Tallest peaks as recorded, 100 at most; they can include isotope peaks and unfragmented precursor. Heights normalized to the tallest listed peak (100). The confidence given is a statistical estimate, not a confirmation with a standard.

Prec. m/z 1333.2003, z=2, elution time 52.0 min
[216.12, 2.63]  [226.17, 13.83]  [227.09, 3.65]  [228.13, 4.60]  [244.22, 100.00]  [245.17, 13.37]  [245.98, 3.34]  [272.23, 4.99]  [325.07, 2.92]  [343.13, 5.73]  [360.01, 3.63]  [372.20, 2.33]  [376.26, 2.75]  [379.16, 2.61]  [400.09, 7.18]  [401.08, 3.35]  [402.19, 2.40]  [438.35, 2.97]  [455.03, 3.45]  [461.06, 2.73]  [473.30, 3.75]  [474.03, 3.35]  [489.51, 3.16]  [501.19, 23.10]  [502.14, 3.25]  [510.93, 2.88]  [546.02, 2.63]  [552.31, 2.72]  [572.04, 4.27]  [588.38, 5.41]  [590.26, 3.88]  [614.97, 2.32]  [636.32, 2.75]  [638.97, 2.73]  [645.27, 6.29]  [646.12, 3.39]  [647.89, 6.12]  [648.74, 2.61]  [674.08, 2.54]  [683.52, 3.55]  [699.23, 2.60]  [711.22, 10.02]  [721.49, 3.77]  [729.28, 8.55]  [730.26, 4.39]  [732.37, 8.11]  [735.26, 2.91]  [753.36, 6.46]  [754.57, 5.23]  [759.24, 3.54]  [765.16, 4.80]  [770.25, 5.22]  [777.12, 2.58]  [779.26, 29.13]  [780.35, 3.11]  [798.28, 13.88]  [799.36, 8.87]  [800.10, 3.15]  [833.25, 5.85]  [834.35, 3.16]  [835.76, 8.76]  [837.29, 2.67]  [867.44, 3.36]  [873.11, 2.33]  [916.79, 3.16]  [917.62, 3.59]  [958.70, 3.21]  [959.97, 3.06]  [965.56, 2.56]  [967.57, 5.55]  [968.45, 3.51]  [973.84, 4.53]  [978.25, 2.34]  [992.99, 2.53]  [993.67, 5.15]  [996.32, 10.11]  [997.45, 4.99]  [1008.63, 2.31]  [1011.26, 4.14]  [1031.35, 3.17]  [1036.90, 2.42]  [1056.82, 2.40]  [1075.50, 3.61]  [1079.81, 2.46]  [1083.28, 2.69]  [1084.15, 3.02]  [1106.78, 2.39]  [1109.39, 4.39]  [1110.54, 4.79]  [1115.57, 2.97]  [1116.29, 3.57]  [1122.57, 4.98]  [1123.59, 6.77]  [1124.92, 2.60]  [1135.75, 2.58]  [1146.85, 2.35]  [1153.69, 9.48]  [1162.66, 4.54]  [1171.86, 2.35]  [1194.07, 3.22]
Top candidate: DRTQPLSPLNTAYVIYTSGSTGVPK
Assignment confidence: 99%
Modifications: none; Formula: C118H189N31O39; Calculated mass: 2664.3759 Da; Precursor error: +3.8 ppm; Backbone bonds with an ion: 12 of 24; From protein: Dimodular nonribosomal peptide synthase (dhbF, P45745); Neutral mass: 2664.386 Da
Peak annotations: y2-H2O 226.17 | y2 or a2 244.22 | y3 343.13 | y4 400.09 | b4 or y5 501.19 | y6 588.38 | y7 645.27 | y7+i 646.12 | b6 711.22 | b13²⁺ 729.28 | y8 732.37 | b14²⁺ 779.26 | b7 798.28 | b7+i 799.36 | y9 833.25 | y9+i 834.35 | b15²⁺ 835.76 | a8 867.44 | y10 996.32 | y10+i 997.45 | y11 1109.39 | b10 1122.57

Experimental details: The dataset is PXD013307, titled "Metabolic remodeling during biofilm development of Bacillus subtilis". Sample species: Bacillus subtilis subsp. subtilis NCIB 3610 = ATCC 6051 = DSM 10. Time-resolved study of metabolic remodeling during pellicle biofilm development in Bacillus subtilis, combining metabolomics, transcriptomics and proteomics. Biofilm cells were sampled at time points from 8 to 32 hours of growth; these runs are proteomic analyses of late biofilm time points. The sample: strain: NCIB 3610; material: pellicle biofilm cells; time: 32 h. Digested with trypsin. The peptide ions were fragmented by HCD. MS2 resolution: low (0.5 m/z tolerance).